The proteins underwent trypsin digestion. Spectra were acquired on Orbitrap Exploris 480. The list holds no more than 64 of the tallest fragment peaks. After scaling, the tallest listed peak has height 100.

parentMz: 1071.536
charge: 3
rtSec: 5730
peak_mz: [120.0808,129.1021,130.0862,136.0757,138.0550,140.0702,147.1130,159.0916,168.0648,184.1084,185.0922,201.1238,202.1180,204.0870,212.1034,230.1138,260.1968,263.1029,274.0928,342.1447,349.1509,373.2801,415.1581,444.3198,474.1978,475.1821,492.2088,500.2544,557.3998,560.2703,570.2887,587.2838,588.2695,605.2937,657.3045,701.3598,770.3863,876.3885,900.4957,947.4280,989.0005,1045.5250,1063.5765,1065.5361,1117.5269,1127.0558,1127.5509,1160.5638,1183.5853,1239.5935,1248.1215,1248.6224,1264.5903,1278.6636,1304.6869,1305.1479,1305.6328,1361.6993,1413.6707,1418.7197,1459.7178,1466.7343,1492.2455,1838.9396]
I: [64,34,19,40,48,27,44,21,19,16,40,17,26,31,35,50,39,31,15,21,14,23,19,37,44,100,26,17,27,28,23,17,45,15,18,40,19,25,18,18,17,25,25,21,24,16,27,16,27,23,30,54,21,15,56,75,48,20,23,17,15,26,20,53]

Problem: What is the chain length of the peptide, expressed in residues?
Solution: Peptide length = 27 residues.

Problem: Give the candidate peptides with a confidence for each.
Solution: QTFDILELYNHPQFSTTNYNNDIALIK
Match confidence: firm

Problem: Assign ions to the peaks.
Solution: 120.0808 (imm(F)); 129.1021 (y1-H2O); 130.0862 (y1-NH3); 136.0757 (imm(Y)); 147.1130 (y1); 202.1180 (a2); 212.1034 (b2-H2O); 230.1138 (b2); 260.1968 (y2); 263.1029 (internal-FD); 373.2801 (y3); 444.3198 (y4); 474.1978 (b4-H2O); 475.1821 (b4-NH3); 492.2088 (b4); 557.3998 (y5); 587.2838 (b5-H2O); 588.2695 (b5-NH3); 605.2937 (b5); 701.3598 (b6-NH3); 1045.5250 (y18²⁺); 1063.5765 (y9); 1065.5361 (parent-H2O³⁺); 1127.0558 (y19²⁺); 1127.5509 (y19²⁺ M+1); 1183.5853 (y20²⁺); 1239.5935 (y21-NH3²⁺); 1248.1215 (y21²⁺); 1248.6224 (y21²⁺ M+1); 1278.6636 (y11); 1361.6993 (y12-H2O); 1418.7197 (y24²⁺); 1466.7343 (y13); 1492.2455 (y25²⁺); 1838.9396 (y16)

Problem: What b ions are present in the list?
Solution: b2, b4 and b5.

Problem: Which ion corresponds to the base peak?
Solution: The signal at m/z 475.1821 corresponds to b4-NH3, namely the first 4 residues (QTFD), charge 1+ after loss of ammonia.

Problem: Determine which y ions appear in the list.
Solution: y1, y2, y3, y4, y5, y9, y11, y13, y16, y18, y19, y20, y21, y24 and y25.

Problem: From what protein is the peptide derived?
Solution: trypsin (cfd, A0A8C4IE20), residues 93 to 119.